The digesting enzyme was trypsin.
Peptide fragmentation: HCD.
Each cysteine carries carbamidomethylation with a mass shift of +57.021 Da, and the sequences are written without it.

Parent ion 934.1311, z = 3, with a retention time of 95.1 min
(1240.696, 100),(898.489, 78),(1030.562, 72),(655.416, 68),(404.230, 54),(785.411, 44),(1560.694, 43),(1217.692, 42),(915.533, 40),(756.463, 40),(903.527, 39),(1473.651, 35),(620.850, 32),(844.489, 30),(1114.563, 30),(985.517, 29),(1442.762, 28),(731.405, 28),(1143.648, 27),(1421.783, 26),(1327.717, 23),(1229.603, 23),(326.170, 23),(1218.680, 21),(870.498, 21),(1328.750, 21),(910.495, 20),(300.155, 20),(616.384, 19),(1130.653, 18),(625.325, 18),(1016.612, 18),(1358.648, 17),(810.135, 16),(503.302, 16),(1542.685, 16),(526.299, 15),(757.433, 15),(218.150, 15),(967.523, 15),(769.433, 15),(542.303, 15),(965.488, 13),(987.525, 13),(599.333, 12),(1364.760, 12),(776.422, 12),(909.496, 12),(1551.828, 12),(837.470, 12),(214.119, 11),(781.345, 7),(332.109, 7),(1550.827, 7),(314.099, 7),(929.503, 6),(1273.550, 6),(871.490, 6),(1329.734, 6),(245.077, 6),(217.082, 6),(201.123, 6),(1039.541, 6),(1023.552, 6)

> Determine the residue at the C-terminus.
K, that is, lysine.

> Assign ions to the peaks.
| m/z | ion |
|---|---|
| 1240.696 | y11 |
| 898.489 | b9 |
| 1030.562 | y9 |
| 404.230 | y3 |
| 785.411 | b8 |
| 1560.694 | b15 |
| 915.533 | y8 |
| 1473.651 | b14 |
| 620.850 | y11^2+ |
| 844.489 | y7 |
| 1114.563 | b11 |
| 985.517 | b10 |
| 1442.762 | y13 |
| 731.405 | y6 |
| 1143.648 | y10 |
| 1327.717 | y12 |
| 1229.603 | b12 |
| 326.170 | internal PLD |
| 870.498 | a9 |
| 300.155 | internal LDA |
| 616.384 | y5 |
| 1358.648 | b13 |
| 503.302 | y4 |
| 1542.685 | b15-H2O |
| 218.150 | y2 |
| 967.523 | b10-H2O |
| 542.303 | b6 |
| 599.333 | b7 |
| 332.109 | internal SED |
| 314.099 | internal SED-H2O |
| 245.077 | internal ED |
| 217.082 | internal SE |
| 201.123 | b2 |

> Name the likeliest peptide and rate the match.
SLGRGAGWLSEDEDSPLDALDLVWAK [firm, 99%]

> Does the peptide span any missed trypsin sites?
Yes, 1; the enzyme did not cut after R4.

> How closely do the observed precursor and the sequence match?
Calc. m/z 934.1311, error 0.0 ppm.

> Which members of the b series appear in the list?
b2, b6, b7, b8, b9, b10, b11, b12, b13, b14 and b15.